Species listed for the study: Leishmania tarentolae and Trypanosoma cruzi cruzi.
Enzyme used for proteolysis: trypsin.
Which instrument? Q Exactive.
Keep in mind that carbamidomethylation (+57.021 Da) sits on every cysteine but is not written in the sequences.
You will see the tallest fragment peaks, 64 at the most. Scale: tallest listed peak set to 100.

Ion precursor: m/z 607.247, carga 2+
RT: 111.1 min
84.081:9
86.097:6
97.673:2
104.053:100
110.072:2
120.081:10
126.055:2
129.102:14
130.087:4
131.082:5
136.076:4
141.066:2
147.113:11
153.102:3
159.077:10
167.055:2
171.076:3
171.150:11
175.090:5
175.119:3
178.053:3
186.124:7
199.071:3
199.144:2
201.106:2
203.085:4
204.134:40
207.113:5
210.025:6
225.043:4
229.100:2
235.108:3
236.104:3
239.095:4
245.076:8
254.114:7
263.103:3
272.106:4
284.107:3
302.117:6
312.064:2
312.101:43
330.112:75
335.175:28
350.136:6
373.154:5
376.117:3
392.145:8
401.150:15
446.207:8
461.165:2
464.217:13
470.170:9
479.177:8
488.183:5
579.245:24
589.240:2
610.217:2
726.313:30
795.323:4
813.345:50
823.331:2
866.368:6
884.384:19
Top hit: [Gln->pyro-Glu]-QSMASFDEMGK, secure
Formula: C50H76N12O19S2
Monoisotopic mass: 1212.4791 Da
Explained intensity: 87%
Backbone bonds with an ion: 9 of 10
Neutral mass: 1212.479 Da
Annotated peaks: K-NH3 immonium = 84.081; M immonium = 104.053; F immonium = 120.081; y1-H2O = 129.102; y1-NH3 = 130.087; internal-AS-CO = 131.082; internal-AS-H2O = 141.066; y1 = 147.113; internal-AS = 159.077; a2 = 171.076; internal-MA-CO = 175.090; y2-H2O = 186.124; b2 = 199.071; internal-MA = 203.085; y2 = 204.134; internal-SF-CO = 207.113; internal-SF = 235.108; internal-DE = 245.076; internal-FD = 263.103; a3 = 302.117; b3-H2O = 312.101; b3 = 330.112; y3 = 335.175; internal-SFD = 350.136; a4 = 373.154; internal-DEM = 376.117; internal-FDE = 392.145; b4 = 401.150; y4-H2O = 446.207; y4 = 464.217; b5-H2O = 470.170; internal-SFDE = 479.177; b5 = 488.183; y5 = 579.245; y6 = 726.313; y7 = 813.345; y8-H2O = 866.368; y8 = 884.384